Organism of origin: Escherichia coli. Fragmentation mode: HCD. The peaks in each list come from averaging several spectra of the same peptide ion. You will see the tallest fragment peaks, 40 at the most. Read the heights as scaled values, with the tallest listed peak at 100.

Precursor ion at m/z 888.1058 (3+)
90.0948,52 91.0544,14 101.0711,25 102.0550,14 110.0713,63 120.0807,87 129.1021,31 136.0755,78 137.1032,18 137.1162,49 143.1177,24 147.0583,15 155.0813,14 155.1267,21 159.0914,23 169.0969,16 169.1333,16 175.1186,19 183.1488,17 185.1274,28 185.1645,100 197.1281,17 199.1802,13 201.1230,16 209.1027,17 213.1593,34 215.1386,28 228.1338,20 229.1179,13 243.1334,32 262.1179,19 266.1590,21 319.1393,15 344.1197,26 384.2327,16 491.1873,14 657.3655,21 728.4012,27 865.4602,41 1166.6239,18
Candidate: VINDNFGIIEGLM(+43.99)TTVHATTATQK(+43.99)
Confidence in the match: 60%
Not ruled out: none of these, 40%
Peak assignments: 101.0711 immonium Q | 102.0550 immonium E | 110.0713 immonium H | 120.0807 immonium F | 185.1645 a_2+ | 213.1593 b_2+ | 319.1393 int. NFG | 344.1197 int. NDN | 491.1873 int. NDNF